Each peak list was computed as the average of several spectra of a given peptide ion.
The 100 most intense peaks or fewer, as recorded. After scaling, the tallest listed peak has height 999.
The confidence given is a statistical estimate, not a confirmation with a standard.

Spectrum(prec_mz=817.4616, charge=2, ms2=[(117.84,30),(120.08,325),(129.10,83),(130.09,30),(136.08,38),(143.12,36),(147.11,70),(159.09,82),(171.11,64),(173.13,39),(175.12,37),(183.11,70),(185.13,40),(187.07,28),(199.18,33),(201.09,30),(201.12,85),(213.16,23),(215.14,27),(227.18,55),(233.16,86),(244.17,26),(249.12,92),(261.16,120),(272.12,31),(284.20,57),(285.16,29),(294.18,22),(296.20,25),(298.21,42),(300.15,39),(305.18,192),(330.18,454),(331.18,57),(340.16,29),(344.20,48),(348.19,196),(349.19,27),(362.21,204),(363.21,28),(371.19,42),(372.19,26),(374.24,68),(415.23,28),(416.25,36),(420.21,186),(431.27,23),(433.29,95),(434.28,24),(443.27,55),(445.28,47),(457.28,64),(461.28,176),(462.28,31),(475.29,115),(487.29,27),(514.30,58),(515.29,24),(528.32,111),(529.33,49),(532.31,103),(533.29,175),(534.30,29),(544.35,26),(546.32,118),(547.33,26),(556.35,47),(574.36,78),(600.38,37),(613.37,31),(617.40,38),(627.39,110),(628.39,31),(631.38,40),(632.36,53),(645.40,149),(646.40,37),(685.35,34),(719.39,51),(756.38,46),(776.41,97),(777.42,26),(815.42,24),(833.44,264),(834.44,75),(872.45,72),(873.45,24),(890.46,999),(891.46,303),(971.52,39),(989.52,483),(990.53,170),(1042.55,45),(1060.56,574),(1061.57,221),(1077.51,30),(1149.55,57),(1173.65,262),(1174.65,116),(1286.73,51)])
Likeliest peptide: VTFLLAVGGGSVLDGTK
Reliability: 99%
Modified residues: none | Chemical formula: C74H124N18O23 | Calculated mass: 1632.9087 Da | Backbone bonds with an ion: 14 of 16
Assigned peaks: y10 = 890.46 | y12 = 1060.56 | y11 = 989.52 | b3-H2O = 330.18 | Imm-F = 120.08 | y10 13C = 891.46 | y9 = 833.44 | y13 = 1173.65 | y12 13C = 1061.57 | internal TFL = 362.21 | b3 = 348.19 | y3 = 305.18 | y4 = 420.21 | b4 = 461.28 | y5 = 533.29 | y11 13C = 990.53 | b6 = 645.40 | internal FL = 261.16 | y13 13C = 1174.65 | internal TFLL = 475.29 | b6-H2O = 627.39 | y8 = 776.41 | internal TF = 249.12 | internal FL-CO = 233.16 | b2 = 201.12 | y1-H2O = 129.10 | b5 = 574.36 | y9 13C = 834.44 | y10-H2O = 872.45 | b2-H2O = 183.11 | y1 = 147.11 | internal FLL = 374.24 | internal AV = 171.11 | b3-H2O 13C = 331.18 | internal LAV = 284.20 | internal LL = 227.18 | b4-H2O = 443.27 | y6 = 632.36 | y7 = 719.39 | y14 = 1286.73 | internal TFL-H2O = 344.20 | b5-H2O = 556.35 | internal FLLA = 445.28 | y12-H2O = 1042.55 | internal LLA = 298.21 | internal LA = 185.13 | a2 = 173.13 | y11-H2O = 971.52 | a6 = 617.40 | b6 13C = 646.40 | internal AV-CO = 143.12 | internal LL-CO = 199.18 | b6-H2O 13C = 628.39 | b4 13C = 462.28 | y1-NH3 = 130.09 | internal AVGG = 285.16 | y5 13C = 534.30 | internal TFL 13C = 363.21 | b3 13C = 349.19 | y8 13C = 777.42 | y10-H2O 13C = 873.45 | y9-H2O = 815.42 | internal VL = 213.16

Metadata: In terms of species, the sample is from Escherichia coli. Tandem mass spectra were obtained by HCD.